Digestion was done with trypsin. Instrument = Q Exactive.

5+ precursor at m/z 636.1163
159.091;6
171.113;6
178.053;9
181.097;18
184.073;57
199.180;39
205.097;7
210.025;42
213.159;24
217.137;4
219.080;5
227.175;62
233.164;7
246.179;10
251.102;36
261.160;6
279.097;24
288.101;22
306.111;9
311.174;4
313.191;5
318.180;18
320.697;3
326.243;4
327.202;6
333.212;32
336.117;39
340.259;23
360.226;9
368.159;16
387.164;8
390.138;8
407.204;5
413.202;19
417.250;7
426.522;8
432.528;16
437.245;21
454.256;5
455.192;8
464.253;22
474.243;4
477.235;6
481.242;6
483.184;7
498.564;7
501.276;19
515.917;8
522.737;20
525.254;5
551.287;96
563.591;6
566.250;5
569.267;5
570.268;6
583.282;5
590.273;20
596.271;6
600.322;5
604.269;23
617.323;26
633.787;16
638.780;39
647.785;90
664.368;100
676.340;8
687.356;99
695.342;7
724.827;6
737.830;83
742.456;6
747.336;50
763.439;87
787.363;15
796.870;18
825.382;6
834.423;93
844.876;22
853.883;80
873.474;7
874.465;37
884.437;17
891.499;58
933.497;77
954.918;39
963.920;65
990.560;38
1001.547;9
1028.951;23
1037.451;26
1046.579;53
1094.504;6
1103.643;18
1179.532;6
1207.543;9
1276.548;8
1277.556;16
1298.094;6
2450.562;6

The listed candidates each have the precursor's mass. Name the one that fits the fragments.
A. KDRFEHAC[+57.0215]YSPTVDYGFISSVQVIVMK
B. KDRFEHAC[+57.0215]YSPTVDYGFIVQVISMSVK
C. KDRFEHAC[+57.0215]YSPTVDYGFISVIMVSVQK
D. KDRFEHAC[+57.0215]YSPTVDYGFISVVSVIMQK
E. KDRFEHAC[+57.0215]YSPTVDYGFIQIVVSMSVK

The answer is B. b and y ions matched in the spectrum: 13 for A, 20 for B, 13 for C, 13 for D and 17 for E.

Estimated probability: 99%
Ions assigned: 246.179 -> y(2); 333.212 -> y(3); 464.253 -> y(4); 551.287 -> y(5); 664.368 -> y(6); 763.439 -> y(7); 891.499 -> y(8); 990.560 -> y(9); 1103.643 -> y(10); 834.423 -> y(22)+++; 676.340 -> b(5); 407.204 -> b(6)++; 884.437 -> b(7); 522.737 -> b(8)++; 1207.543 -> b(9); 604.269 -> b(9)++; 647.785 -> b(10)++; 853.883 -> b(14)++; 963.920 -> b(16)++; 1037.451 -> b(17)++; 873.474 -> y(8)-H2O; 874.465 -> y(8)-NH3; 437.245 -> y(8)-H2O++; 933.497 -> y(17)-NH3++; 1276.548 -> b(10)-H2O; 638.780 -> b(10)-H2O++; 737.830 -> b(12)-H2O++; 787.363 -> b(13)-H2O++; 844.876 -> b(14)-H2O++; 954.918 -> b(16)-H2O++; 1028.951 -> b(17)-NH3++; 1179.532 -> a(9); 205.097 -> internal-GF; 213.159 -> internal-IV; 219.080 -> internal-SM; 233.164 -> internal-FI-CO; 251.102 -> internal-YS; 261.160 -> internal-FI; 279.097 -> internal-DY; 288.101 -> internal-SMS-H2O; 306.111 -> internal-SMS; 318.180 -> internal-GFI; 327.202 -> internal-VQV; 336.117 -> internal-DYG; 360.226 -> internal-FIV; 368.159 -> internal-YGF; 413.202 -> internal-PTVD; 417.250 -> internal-GFIV; 481.242 -> internal-YGFI; 483.184 -> internal-DYGF